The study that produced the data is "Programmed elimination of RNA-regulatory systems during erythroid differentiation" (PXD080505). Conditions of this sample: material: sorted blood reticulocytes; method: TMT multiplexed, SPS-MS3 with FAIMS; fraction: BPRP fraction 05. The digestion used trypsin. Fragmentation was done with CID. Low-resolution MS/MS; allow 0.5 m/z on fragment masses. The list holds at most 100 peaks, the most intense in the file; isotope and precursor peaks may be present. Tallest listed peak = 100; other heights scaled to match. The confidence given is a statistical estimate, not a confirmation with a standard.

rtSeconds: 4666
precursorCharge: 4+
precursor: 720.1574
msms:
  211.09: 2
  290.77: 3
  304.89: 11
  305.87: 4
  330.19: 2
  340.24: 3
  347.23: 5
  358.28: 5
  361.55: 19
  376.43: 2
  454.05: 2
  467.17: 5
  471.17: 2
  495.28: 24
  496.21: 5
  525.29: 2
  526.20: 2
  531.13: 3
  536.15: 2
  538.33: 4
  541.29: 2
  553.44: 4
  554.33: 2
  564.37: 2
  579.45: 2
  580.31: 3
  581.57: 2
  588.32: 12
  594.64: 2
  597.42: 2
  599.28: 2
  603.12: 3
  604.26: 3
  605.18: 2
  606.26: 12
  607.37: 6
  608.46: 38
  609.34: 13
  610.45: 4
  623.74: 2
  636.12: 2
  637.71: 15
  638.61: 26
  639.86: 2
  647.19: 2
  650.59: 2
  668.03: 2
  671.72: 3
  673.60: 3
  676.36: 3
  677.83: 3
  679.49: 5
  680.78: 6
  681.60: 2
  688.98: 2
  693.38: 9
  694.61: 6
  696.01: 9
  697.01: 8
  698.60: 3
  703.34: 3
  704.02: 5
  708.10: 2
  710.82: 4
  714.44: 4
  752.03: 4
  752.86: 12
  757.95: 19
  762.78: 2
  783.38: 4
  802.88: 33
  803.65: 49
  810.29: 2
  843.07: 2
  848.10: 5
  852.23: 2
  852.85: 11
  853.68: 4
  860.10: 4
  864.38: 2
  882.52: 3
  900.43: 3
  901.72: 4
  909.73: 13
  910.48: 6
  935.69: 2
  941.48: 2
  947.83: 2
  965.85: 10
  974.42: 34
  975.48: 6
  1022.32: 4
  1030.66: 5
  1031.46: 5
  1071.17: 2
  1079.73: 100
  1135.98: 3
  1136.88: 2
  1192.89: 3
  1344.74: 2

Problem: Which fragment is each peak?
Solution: 638.61 y9^2; 696.01 y10^2 +D; 752.86 y11^2 +I; 802.88 y12^2 +T; 852.85 y13^2 +V; 909.73 y14^2 +N; 974.42 y15^2 +E; 1030.66 y16^2 +L; 358.28 b1 +[TMT6plex]-Q; 495.28 b2 +H; 608.46 b3 +I; 304.89 b3^2; 361.55 b4^2 +I; 588.32 b8^2; 637.71 b9^2 +V; 580.31 a3; 693.38 a4; 496.21 b2 M+1; 609.34 b3 M+1

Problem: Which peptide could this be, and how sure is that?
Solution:
  [TMT6plex]-QHIIPLENVTIDSIK[TMT6plex]DEGELR	0.99